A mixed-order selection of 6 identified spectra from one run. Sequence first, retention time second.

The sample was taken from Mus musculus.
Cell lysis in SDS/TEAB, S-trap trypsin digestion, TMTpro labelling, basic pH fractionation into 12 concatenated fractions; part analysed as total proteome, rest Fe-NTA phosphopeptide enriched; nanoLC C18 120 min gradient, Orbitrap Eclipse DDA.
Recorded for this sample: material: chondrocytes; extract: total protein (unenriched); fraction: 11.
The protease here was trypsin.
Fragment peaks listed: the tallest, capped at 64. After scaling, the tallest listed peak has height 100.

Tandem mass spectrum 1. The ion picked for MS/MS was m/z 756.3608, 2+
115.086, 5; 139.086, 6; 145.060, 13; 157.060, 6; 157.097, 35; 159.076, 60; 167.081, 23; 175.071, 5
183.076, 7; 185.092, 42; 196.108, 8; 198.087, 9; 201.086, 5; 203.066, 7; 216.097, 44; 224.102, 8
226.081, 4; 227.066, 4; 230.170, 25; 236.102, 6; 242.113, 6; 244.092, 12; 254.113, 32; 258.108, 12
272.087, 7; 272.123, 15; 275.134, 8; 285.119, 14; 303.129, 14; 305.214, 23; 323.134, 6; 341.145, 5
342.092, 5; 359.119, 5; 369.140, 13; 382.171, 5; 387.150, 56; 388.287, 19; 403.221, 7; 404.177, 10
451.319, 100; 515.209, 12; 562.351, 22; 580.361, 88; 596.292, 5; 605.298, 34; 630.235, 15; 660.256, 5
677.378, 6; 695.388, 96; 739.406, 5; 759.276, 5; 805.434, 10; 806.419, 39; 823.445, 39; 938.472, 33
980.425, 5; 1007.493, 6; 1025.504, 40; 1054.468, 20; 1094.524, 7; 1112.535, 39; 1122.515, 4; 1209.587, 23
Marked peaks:
ion	m/z
y_1	451.319
y_3	695.388
y_2	580.361
b_2	159.076
int PSSD	387.150
b_3	216.097
int SP	185.092
y_6	1025.504
y_4	823.445
y_7	1112.535
y_4-17	806.419
int SP-28	157.097
y_8(2+)	605.298
y_5	938.472
int SPS-18	254.113
y_8	1209.587
int SP-18	167.081
cleaved tag	305.214
y_2-18	562.351
int PSSDQD	630.235
int SPS	272.123
b_4-18	285.119
b_4	303.129
int GS	145.060
int DQ	244.092
int PSSDQ	515.209
y_4-18	805.434
b_3-18	198.087
int GSP-18	224.102
a_4	275.134
int SD	203.066
y_7-18	1094.524
y_3-18	677.378
int SS-18	157.060
y_6-18	1007.493
int GSP	242.113
y_8-18(2+)	596.292
int DQD	359.119
int SS	175.071
b_5-18	382.171
Candidates:
1. SAGSPSSDQDEK(tmtpro) (confidence 0.99)
Eluted at 21.9 min

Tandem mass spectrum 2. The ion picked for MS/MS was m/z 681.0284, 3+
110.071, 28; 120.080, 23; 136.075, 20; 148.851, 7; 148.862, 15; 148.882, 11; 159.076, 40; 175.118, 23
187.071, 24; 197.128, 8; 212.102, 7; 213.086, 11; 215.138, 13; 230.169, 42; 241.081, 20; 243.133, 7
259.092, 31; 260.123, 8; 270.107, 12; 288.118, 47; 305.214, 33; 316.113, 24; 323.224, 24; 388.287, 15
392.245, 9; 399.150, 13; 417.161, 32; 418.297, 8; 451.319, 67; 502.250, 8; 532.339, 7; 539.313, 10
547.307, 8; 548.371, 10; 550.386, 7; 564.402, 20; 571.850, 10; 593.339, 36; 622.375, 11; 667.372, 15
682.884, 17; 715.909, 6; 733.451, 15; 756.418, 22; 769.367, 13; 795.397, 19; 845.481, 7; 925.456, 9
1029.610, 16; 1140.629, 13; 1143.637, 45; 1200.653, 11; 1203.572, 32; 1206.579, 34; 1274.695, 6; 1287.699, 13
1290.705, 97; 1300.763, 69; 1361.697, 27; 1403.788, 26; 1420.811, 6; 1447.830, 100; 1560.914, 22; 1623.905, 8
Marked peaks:
ion	m/z
y_11-64	1447.830
y_9-17	1290.705
y_10-64	1300.763
y_1	451.319
b_3	288.118
b_2	159.076
cleaved tag	305.214
b_4	417.161
int GEE	316.113
immonium F	120.080
y_12-64	1560.914
y_11(2+)	756.418
y_10(2+)	682.884
y_7-64	1029.610
y_4	733.451
b_4-18	399.150
b_3-18	270.107
a_3	260.123
y_7(2+)	547.307
Candidates:
1. TGEEIFGTIGM(ox)RPNAK(tmtpro) (confidence 0.98)
Eluted at 68.5 min

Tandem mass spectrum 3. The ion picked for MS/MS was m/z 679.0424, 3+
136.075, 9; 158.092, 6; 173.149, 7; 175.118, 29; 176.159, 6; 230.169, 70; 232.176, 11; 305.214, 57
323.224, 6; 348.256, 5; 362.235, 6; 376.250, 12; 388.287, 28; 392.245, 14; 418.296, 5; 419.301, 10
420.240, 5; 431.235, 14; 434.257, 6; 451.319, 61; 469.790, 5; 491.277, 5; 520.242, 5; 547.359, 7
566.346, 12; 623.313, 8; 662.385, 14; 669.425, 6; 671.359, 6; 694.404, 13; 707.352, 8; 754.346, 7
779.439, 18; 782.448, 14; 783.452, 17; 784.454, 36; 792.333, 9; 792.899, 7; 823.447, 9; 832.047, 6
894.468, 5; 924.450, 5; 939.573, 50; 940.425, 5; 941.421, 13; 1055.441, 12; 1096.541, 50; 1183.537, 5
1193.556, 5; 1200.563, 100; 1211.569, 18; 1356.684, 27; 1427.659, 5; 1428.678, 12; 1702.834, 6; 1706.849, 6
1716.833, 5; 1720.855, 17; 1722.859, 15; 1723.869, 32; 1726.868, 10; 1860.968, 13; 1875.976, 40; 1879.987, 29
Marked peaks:
ion	m/z
y_1	451.319
cleaved tag	305.214
b_3	939.573
y_7	1096.541
y_8	1211.569
b_1	392.245
y_3	694.404
y_2	566.346
y_4	823.447
b_9(2+)	792.899
b_7(2+)	671.359
y_8-18	1193.556
Candidates:
1. (tmtpro)-SK(tmtpro)N(deam)GSEEQDK(tmtpro) (confidence 0.99)
Eluted at 36.5 min

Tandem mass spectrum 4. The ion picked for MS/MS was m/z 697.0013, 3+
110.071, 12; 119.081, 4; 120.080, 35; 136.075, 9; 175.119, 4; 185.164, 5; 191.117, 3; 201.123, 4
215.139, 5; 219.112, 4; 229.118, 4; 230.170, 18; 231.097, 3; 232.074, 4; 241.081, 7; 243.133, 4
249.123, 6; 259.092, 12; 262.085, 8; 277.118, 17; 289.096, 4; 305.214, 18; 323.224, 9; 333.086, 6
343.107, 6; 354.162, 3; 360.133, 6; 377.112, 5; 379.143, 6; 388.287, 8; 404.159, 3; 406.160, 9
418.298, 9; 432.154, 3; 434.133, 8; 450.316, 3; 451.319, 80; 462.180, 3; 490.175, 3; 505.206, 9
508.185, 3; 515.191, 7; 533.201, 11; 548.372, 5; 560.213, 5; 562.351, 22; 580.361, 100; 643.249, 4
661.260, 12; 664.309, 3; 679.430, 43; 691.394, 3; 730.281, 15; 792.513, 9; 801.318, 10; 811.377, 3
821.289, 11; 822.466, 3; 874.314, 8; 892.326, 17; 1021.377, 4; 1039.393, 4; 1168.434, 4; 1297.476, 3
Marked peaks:
ion	m/z
y_2	580.361
y_1	451.319
y_3	679.430
immonium F	120.080
y_2-18	562.351
cleaved tag	305.214
b_8	892.326
int FE	277.118
int EE	259.092
b_6	661.260
b_7	821.289
b_5	533.201
a_5	505.206
y_4	792.513
int FEE	406.160
b_8-18	874.314
b_4	434.133
b_2	262.085
b_5-18	515.191
int EE-18	241.081
int C(cam)AF	379.143
int C(cam)DG	333.086
int FE-28	249.123
int QC(cam)A	360.133
b_3	377.112
int EL-28	215.139
int VE-28	201.123
int C(cam)A	232.074
b_9	1039.393
int QC(cam)	289.096
b_6-18	643.249
b_9-18	1021.377
b_10	1168.434
int EL	243.133
int AF	219.112
int VE	229.118
int EE-28	231.097
int AF-28	191.117
b_11	1297.476
int C(cam)AFE	508.185
int C(cam)DGV	432.154
Candidates:
1. TC(cam)DGVQC(cam)AFEELVEK(tmtpro) (confidence 0.99)
Eluted at 104.9 min

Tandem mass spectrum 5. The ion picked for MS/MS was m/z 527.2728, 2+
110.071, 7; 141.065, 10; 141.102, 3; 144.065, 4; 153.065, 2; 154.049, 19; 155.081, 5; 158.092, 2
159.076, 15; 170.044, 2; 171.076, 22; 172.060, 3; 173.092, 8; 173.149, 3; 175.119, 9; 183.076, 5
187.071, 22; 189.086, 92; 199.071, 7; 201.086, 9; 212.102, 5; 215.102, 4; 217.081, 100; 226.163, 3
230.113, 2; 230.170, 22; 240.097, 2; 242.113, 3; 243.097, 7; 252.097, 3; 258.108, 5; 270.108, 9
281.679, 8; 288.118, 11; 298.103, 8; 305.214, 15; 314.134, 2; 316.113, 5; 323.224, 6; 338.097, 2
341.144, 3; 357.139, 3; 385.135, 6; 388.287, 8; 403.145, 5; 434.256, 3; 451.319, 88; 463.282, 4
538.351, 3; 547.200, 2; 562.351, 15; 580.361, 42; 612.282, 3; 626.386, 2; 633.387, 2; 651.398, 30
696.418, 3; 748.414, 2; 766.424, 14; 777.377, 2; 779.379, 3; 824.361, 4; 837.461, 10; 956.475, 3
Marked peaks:
ion	m/z
b_2	217.081
a_2	189.086
y_1	451.319
y_2	580.361
y_3	651.398
int AD	187.071
y_2-18	562.351
int AD-28	159.076
cleaved tag	305.214
y_4	766.424
b_3	288.118
y_5	837.461
int EA	201.086
b_3-18	270.108
int EA-28	173.092
int EAD-18	298.103
b_2-18	199.071
b_4-18	385.135
int ADA	258.108
int EA-18	183.076
int EAD	316.113
b_4	403.145
y_3-18	633.387
y_4-18	748.414
Candidates:
1. SEADAEK(tmtpro) (confidence 0.98)
Eluted at 21.4 min

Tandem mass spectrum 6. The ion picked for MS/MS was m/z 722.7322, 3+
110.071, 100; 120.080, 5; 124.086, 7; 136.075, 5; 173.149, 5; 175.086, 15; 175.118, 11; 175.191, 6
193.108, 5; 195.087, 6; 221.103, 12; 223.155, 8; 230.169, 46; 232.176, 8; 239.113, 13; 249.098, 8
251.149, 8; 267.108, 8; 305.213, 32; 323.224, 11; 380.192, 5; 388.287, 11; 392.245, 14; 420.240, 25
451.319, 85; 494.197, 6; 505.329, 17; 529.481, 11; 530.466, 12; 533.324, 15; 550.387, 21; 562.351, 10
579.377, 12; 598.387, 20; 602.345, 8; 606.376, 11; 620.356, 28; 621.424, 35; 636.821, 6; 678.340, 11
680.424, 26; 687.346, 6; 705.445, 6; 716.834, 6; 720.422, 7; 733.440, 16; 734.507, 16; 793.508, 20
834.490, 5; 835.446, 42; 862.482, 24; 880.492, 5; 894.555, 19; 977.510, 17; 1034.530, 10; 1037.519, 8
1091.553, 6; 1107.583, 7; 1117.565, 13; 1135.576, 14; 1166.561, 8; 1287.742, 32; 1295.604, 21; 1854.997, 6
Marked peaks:
ion	m/z
immonium H	110.071
y_1	451.319
cleaved tag	305.213
b_3	620.356
y_3	680.424
b_1	420.240
b_5	862.482
y_4	793.508
y_5	894.555
b_6	977.510
a_2	505.329
b_4	733.440
b_2	533.324
a_1	392.245
b_8	1135.576
b_8-18	1117.565
int TH	239.113
int TH-18	221.103
y_2	579.377
b_10-18(2+)	678.340
y_2-17	562.351
b_7	1034.530
b_3-18	602.345
a_8	1107.583
b_9(2+)	636.821
b_10(2+)	687.346
a_4	705.445
a_5	834.490
Candidates:
1. (tmtpro)-DLSLEN(deam)GTHTLTQK(tmtpro) (confidence 0.99)
Eluted at 73.4 min